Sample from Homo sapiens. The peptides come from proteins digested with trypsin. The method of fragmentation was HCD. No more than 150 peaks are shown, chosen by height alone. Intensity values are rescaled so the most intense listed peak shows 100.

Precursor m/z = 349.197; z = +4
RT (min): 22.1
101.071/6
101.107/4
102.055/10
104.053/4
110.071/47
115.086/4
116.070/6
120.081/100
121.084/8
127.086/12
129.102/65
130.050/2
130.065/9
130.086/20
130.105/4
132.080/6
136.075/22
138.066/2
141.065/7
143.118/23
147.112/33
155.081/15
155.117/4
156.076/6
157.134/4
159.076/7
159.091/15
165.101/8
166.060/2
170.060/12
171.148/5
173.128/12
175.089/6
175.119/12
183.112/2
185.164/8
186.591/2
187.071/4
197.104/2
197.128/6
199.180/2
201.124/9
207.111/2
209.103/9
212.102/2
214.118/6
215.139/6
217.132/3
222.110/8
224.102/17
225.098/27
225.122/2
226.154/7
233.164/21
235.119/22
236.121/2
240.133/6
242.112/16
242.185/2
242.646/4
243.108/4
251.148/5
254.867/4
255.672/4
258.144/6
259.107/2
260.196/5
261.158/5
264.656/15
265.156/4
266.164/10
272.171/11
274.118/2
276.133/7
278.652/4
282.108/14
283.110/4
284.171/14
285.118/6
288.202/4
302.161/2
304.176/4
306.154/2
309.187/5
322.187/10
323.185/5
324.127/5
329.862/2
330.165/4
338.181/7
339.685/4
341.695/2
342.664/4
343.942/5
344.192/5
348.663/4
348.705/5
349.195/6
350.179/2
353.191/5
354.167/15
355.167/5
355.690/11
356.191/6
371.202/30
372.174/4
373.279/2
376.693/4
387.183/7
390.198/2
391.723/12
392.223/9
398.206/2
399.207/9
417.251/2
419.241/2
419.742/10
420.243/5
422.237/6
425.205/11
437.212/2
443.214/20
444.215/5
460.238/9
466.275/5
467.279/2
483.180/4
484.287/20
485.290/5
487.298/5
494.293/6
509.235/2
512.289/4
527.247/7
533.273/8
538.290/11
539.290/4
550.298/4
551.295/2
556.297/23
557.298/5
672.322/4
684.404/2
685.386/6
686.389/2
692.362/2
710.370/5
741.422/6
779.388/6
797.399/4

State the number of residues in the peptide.
Length: 13 residues.

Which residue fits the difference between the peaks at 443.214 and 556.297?
The two peaks differ by 113.083; this matches leucine or isoleucine (L/I), residue mass 113.084.

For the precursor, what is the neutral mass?
1392.759 Da, found by subtracting 1.00728 from the m/z and multiplying the difference by 4.

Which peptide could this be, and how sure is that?
HPHAIPGSILSHK
Confidence: confident

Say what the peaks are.
immonium K (101.107); immonium H (110.071); y1-H2O (129.102); y1-NH3 (130.086); y1 (147.112); b3++ (186.591); b4++ (222.110); int PGS-H2O (224.102); b2 (235.119); b2 isotope (236.121); int GSI-H2O (240.133); int PGS (242.112); y4++ (242.646); int GSI (258.144); b5++ (278.652); y2 (284.171); int PHA (306.154); int HAI (322.187); int LSH (338.181); parent++++ (349.195); y3-H2O (353.191); b3-H2O (354.167); b3-H2O isotope (355.167); b7++ (355.690); b7++ isotope (356.191); y3 (371.202); b3 (372.174); b8-H2O++ (390.198); b8++ (399.207); int PHAI (419.241); y8++ (419.742); y8++ isotope (420.243); b4-H2O (425.205); b4 (443.214); b4 isotope (444.215); y4-H2O (466.275); y4-H2O isotope (467.279); y4 (484.287); y4 isotope (485.290); b10++ (512.289); b5-H2O (538.290); b5-H2O isotope (539.290); b5 (556.297); b5 isotope (557.298); y6 (684.404); b7-H2O (692.362); b7 (710.370); y7 (741.422); b8-H2O (779.388); b8 (797.399)

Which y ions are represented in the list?
y1, y2, y3, y4, y6, y7 and y8.

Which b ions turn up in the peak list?
b2, b3, b4, b5, b7, b8 and b10.

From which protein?
Outer dynein arm-docking complex subunit 1 (ODAD1, Q96M63), residues 537 to 549.

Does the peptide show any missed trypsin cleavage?
Zero.